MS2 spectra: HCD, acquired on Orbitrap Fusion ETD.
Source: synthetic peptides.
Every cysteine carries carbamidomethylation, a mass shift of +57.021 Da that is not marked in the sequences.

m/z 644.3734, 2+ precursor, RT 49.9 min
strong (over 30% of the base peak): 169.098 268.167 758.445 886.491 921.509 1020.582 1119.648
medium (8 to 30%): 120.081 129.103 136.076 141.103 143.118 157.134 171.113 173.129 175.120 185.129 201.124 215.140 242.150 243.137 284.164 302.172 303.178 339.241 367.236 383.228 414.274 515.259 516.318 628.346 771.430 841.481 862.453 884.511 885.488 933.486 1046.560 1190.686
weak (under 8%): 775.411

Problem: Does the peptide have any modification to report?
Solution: No, there is none to report.

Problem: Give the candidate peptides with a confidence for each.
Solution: PAVVYIEILDR
P(correct): 0.99

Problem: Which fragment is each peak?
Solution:
921.509,y7
1020.582,y8
169.098,b2
268.167,b3
1119.648,y9
758.445,y6
141.103,a2
243.137,internal-IE
1190.686,y10
175.120,y1
215.140,internal-IE-CO
367.236,b4
516.318,y4
171.113,internal-AV
143.118,internal-AV-CO
339.241,a4
136.076,imm. Y

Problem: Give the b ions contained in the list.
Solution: b2, b3 and b4.

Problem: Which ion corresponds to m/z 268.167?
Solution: For m/z 268.167, the assignment is b3: the first 3 residues (PAV), charge 1+.

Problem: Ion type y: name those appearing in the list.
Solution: y1, y4, y6, y7, y8, y9 and y10.

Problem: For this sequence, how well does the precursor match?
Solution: A theoretical m/z of 644.3690 puts the error at +6.8 ppm.